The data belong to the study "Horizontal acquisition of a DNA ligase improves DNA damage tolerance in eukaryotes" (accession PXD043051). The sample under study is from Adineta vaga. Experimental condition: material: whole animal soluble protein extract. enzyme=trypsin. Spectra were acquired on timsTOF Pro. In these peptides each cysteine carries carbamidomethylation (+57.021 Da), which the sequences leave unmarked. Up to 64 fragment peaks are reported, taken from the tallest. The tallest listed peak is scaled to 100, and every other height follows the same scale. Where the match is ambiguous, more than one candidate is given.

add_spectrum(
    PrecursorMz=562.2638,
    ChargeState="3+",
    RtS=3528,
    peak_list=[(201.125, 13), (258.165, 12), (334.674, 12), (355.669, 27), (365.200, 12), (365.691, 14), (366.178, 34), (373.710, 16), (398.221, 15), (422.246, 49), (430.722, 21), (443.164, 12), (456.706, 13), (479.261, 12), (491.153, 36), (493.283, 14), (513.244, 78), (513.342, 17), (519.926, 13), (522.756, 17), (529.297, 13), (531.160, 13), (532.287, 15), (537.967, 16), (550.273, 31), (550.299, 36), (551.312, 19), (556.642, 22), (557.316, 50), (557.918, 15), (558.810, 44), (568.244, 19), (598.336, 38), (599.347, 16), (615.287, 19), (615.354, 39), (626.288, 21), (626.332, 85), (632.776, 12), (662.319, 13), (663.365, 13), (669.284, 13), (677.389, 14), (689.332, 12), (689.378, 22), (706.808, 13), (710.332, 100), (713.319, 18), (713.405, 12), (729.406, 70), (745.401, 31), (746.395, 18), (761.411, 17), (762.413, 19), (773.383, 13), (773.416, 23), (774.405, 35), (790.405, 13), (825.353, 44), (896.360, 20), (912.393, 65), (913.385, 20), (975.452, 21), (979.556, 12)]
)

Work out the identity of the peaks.
355.669 = y5++, 366.178 = internal-LHD, 398.221 = b3, 422.246 = y3, 430.722 = b7++, 456.706 = y7++, 479.261 = internal-LHDL, 491.153 = internal-SDCQ, 513.244 = b4, 532.287 = y4-H2O, 550.299 = y4, 568.244 = b9++, 598.336 = a5, 626.332 = b5, 710.332 = y5, 745.401 = a6, 773.383 = b6, 825.353 = y6, 912.393 = y7, 975.452 = b8

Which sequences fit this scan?
FLHDLFSDCQFQK [99%]